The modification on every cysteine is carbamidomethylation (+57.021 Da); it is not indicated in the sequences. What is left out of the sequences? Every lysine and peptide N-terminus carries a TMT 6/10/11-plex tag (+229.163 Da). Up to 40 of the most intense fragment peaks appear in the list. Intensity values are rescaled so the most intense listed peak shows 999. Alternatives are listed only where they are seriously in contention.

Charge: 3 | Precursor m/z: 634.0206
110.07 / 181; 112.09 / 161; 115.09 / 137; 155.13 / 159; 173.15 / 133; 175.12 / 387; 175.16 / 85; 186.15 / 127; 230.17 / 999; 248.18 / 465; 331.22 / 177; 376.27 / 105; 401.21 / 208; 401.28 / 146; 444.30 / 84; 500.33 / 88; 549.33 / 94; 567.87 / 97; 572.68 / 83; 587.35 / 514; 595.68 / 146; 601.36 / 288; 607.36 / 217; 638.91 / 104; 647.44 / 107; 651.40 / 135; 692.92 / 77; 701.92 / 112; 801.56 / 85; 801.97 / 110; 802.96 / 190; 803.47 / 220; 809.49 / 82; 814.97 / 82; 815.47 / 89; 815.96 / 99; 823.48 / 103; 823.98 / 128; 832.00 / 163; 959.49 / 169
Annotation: 112.09 = imm(R-NH3), 175.12 = y1, 230.17 = cleaved tag, 331.22 = b1, 401.21 = y3, 401.28 = b3^2+, 444.30 = b2, 500.33 = b5^2+, 601.36 = precursor-H3PO4^3+, 651.40 = b7-NH3^2+, 801.56 = b3
Assignment: TLKPTYRT(+79.97)PER, probability 0.85; else TLKPTY(+79.97)RTPER, probability 0.10
The site of the modification is ambiguous.
Theoretical neutral mass: 1899.0385 Da
Cleavages seen: 6 of 10
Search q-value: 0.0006
Precursor neutral mass: 1899.040 Da

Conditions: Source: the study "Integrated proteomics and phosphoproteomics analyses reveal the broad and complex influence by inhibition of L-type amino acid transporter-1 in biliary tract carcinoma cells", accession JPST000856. The sample was taken from Homo sapiens. Sample conditions: strain: HuCCT1; material: biliary tract cancer cells; extract: IMAC phosphopeptide enrichment. Protease for the digest: trypsin. Source instrument: Q Exactive.